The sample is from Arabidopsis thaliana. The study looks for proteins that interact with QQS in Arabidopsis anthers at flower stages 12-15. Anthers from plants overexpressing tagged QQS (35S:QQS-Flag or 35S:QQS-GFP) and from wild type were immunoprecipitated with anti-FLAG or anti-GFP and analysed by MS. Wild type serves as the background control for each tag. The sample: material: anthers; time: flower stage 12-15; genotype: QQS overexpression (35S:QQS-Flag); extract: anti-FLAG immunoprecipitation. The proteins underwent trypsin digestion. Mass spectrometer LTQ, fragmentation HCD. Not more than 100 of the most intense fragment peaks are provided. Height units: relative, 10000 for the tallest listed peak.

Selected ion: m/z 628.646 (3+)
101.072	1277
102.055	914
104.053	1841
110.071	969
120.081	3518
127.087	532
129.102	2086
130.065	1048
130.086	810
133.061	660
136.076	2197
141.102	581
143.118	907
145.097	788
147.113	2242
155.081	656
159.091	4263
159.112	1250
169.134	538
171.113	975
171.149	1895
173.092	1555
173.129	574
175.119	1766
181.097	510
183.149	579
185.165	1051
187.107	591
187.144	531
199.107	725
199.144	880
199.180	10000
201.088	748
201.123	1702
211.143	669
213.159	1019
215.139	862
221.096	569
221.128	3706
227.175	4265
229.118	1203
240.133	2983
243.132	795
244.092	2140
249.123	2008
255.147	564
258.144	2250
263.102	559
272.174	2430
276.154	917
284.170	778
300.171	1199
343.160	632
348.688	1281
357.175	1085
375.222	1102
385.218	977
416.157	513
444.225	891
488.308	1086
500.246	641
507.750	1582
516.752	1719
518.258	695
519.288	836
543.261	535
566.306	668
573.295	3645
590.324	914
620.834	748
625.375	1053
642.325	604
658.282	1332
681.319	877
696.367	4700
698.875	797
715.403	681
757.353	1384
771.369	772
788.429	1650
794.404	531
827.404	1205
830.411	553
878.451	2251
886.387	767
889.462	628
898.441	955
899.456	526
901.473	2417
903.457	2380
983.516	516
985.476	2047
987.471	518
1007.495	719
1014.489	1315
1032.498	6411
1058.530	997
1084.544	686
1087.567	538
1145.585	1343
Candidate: GSIWIDQVSAMPVDTHK
Assignment confidence: 99%
Formula: C83H130N22O26S | Calculated mass: 1882.9247 Da | Explained intensity: 25% | Cleavages seen: 11 of 16 | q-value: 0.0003 | Stretches of unproven order: G1-I3, I5-Q7, P12-V13
Annotated peaks: 696.37 y6 | 159.09 immonium W | 240.13 b3-18 | 258.14 b3 | 147.11 y1 | 129.10 y1-18 | 985.48 y9 | 104.05 immonium M | 348.69 y6^2+ | 101.07 immonium Q | 827.40 y7 | 357.18 internal-IDQ | 385.22 y3 | 110.07 immonium H | 898.44 y8 | 444.23 b4 | 130.09 y1-17 | 284.17 y2 | 1084.54 y10 | 500.25 y4 | 343.16 internal-DQV | 899.46 b8